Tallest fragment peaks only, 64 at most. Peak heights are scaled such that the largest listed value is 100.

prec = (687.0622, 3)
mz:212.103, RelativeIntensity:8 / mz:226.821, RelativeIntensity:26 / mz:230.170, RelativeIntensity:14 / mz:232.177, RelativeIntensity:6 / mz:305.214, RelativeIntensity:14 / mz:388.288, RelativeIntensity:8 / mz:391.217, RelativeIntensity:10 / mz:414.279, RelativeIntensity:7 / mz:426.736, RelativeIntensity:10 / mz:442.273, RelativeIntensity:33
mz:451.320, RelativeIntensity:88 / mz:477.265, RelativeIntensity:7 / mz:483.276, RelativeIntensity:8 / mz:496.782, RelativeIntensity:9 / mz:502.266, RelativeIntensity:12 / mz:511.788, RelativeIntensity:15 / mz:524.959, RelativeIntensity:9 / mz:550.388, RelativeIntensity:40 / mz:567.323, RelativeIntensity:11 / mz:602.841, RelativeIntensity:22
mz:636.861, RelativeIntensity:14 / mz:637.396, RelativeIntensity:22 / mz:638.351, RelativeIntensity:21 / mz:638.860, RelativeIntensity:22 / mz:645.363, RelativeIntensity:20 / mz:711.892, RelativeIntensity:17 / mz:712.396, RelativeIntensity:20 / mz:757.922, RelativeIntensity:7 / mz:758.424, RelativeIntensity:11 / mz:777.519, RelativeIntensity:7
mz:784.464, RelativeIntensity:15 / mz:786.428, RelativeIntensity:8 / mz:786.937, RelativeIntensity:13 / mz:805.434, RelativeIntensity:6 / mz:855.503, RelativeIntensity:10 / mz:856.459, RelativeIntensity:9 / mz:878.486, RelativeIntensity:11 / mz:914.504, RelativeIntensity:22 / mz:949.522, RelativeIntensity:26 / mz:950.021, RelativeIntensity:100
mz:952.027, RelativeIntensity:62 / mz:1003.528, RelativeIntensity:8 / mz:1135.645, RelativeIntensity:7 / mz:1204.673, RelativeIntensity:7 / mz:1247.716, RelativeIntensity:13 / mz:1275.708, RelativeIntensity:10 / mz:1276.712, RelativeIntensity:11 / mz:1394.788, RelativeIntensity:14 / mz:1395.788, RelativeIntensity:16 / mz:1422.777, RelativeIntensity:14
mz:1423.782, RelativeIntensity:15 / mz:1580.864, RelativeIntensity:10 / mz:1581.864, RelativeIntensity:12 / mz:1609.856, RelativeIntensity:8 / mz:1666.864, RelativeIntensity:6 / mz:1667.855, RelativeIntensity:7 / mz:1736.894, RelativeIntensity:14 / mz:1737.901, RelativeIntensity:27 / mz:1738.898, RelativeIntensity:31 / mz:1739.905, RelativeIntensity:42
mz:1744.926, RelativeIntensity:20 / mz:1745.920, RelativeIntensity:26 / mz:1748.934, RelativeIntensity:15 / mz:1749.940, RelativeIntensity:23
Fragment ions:
mz,ion
305.214,intact tag
451.320,y1
502.266,b6-NH3++
567.323,b7++
602.841,b8++
637.396,y2
638.351,b9++
645.363,b3-NH3
711.892,b10++
712.396,b10++ 13C
784.464,y3
855.503,y4
856.459,b5-NH3
1003.528,b6-NH3
1204.673,b8
1247.716,a9
1275.708,b9
1276.712,b9 13C
1394.788,a10
1395.788,a10 13C
1422.777,b10
1423.782,b10 13C
Plausible peptides:
1. [TMTpro]-NSRPNFLAAFWK[TMTpro], probability 90%
Elemental formula: C85[13C]14H149N21[15N]4O22 | Calculated monoisotopic mass: 2058.1660 Da | Precursor error: -0.6 ppm | Bonds covered: 5 of 11 | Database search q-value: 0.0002 | Source protein: Superoxide dismutase (B9G79_07175, A0A1Z3N7C8) | Location: 169-180 | Neutral mass: 2058.165 Da

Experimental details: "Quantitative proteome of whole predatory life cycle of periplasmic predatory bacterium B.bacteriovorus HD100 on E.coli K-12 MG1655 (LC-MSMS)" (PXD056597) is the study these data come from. Species sampled: Bdellovibrio bacteriovorus HD100. The sample: strain: HD100 and K-12 MG1655; material: cell pellet; genotype: wild type; medium: Ca/HEPES buffer. Proteolysis: trypsin. Mass spectrometer: Orbitrap Fusion Lumos.